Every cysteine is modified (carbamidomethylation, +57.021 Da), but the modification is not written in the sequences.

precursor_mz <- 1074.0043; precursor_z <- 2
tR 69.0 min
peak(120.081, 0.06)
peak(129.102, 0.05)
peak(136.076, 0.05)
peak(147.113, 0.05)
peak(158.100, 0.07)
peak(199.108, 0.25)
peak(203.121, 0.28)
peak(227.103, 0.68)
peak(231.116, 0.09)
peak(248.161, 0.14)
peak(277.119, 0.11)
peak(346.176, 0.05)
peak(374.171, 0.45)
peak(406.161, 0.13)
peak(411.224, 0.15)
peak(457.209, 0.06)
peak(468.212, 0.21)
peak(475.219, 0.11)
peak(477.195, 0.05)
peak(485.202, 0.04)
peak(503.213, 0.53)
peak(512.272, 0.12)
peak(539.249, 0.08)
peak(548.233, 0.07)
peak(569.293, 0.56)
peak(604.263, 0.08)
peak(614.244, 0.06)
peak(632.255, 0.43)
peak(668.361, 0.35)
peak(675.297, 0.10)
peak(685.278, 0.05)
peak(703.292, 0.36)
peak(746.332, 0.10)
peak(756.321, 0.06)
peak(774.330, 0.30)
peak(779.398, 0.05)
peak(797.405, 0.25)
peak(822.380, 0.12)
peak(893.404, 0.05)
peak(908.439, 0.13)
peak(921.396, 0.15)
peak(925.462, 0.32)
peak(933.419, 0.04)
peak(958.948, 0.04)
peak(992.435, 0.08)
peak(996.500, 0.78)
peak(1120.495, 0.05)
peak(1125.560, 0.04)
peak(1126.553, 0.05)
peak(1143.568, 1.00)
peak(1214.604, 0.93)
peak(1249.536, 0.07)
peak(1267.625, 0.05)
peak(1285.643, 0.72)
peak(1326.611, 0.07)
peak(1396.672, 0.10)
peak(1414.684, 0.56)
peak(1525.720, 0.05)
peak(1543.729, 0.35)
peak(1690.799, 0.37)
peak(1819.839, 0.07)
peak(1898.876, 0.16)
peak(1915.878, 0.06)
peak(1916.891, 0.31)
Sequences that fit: {"MVPEFEEAAFAQEVGTYTK": 0.99}
Modified residues: none
Theoretical neutral mass: 2145.9929 Da
Share of listed intensity explained: 84%
Cleavages seen: 17 of 18
Labelled peaks: 1143.568 -> y10, 1214.604 -> y11, 996.500 -> y9, 1285.643 -> y12, 227.103 -> int(PE), 569.293 -> y5, 1414.684 -> y13, 503.213 -> int(PEFE), 374.171 -> int(PEF), 632.255 -> int(PEFEE), 1690.799 -> y15, 703.292 -> int(PEFEEA), 1543.729 -> y14, 668.361 -> y6, 925.462 -> y8, 1916.891 -> y17, 203.121 -> a2, 199.108 -> int(PE-CO), 797.405 -> y7, 1898.876 -> y17-H2O, 411.224 -> y3, 248.161 -> y2, 406.161 -> int(EFE), 908.439 -> y8-NH3, 512.272 -> y4, 277.119 -> int(EF), 1396.672 -> y13-H2O, 231.116 -> b2, 1819.839 -> y16, 120.081 -> F immonium, 457.209 -> b4, 147.113 -> y1, 477.195 -> int(FEEA), 779.398 -> y7-H2O, 1267.625 -> y12-H2O, 1525.720 -> y14-H2O, 129.102 -> y1-H2O, 136.076 -> Y immonium, 958.948 -> y17(2+), 1125.560 -> y10-H2O

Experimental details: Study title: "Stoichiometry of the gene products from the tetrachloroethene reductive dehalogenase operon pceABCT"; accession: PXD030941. Protease used: trypsin. Recorded on Orbitrap Exploris 480.